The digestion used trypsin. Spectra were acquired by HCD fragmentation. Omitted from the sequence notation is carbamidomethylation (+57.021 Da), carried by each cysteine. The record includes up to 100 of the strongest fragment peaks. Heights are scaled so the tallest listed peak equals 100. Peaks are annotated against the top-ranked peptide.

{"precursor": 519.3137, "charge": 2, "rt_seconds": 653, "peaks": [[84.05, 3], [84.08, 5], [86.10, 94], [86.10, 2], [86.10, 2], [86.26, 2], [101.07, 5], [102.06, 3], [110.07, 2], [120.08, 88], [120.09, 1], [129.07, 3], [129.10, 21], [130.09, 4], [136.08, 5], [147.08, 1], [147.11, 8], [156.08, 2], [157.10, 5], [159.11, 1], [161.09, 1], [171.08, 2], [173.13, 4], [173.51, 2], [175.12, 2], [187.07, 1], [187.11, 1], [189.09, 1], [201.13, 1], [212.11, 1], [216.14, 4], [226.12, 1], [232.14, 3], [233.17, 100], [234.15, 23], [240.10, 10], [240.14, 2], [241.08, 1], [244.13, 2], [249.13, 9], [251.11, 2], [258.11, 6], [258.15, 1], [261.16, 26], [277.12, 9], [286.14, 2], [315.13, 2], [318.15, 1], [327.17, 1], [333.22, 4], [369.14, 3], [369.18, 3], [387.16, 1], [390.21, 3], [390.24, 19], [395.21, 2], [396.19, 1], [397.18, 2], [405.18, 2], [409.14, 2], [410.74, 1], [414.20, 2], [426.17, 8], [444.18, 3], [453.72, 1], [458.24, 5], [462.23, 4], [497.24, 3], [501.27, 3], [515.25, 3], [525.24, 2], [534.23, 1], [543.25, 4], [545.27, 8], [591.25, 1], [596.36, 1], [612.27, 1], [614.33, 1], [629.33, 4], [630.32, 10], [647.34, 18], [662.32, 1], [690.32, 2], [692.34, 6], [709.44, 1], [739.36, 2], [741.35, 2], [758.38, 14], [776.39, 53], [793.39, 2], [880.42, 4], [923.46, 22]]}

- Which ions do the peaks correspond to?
  147.11 is y1 +K; 596.36 is y5; 709.44 is y6 +L; 201.13 is b2 +SL; 129.10 is y1-H2O; 130.09 is y1-NH3; 410.74 is y7-NH3++; 173.13 is a2; 84.05 is Imm-Q-NH3; 84.08 is Imm-K-NH3; 86.10 is Imm-L/I; 101.07 is Imm-Q; 110.07 is Imm-H

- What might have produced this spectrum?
  SLQLAHQLK, probability 90%

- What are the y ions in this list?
  y1, y5 and y6.